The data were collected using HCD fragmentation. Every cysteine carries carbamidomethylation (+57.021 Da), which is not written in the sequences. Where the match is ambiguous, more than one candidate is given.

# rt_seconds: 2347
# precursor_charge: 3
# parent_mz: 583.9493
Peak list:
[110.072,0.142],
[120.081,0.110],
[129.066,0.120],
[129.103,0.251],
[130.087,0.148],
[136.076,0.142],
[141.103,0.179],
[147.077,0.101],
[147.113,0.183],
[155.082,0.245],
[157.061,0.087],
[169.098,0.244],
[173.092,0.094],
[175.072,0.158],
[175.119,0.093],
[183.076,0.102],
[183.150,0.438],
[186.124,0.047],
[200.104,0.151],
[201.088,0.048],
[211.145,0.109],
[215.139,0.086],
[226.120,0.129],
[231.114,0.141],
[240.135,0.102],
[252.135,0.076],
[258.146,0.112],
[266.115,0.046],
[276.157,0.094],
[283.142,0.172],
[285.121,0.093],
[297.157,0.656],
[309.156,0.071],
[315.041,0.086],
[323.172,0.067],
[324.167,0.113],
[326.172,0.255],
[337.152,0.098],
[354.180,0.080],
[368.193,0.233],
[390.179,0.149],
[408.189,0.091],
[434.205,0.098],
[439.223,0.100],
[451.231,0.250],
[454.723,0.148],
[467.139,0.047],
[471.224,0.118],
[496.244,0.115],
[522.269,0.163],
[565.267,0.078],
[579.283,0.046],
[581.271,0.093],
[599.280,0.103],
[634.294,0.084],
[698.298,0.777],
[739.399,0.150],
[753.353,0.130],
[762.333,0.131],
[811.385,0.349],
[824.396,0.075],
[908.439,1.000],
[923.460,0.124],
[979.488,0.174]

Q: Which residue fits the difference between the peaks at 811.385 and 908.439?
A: The two peaks differ by 97.054; this matches proline (P), residue mass 97.053.

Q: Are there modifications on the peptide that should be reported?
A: No, none to report.

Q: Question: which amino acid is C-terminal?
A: Lysine [K].

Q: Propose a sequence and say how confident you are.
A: SSQPAQATAPLDSGYEK
Match probability: 99%
Close rivals: -

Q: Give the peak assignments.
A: y8 at 908.439, y6 at 698.298, QPA internal at 297.157, PL-CO internal at 183.150, y7 at 811.385, PLD internal at 326.172, y1-H2O at 129.103, AT-H2O internal at 155.082, PA internal at 169.098, PAQA internal at 368.193, y1 at 147.113, PA-CO internal at 141.103, b2 at 175.072, AQ internal at 200.104, y1-NH3 at 130.087, y8^2+ at 454.723, imm(Y) at 136.076, b8-H2O at 753.353, QP internal at 226.120, b5 at 471.224, y4 at 496.244, y2-H2O at 258.146, PL internal at 211.145, b6 at 599.280, a2 at 147.077, y3 at 439.223, y2 at 276.157, AT internal at 173.092, b6-H2O at 581.271, b3-H2O at 285.121, b2-H2O at 157.061, y5-H2O at 565.267, b9-H2O at 824.396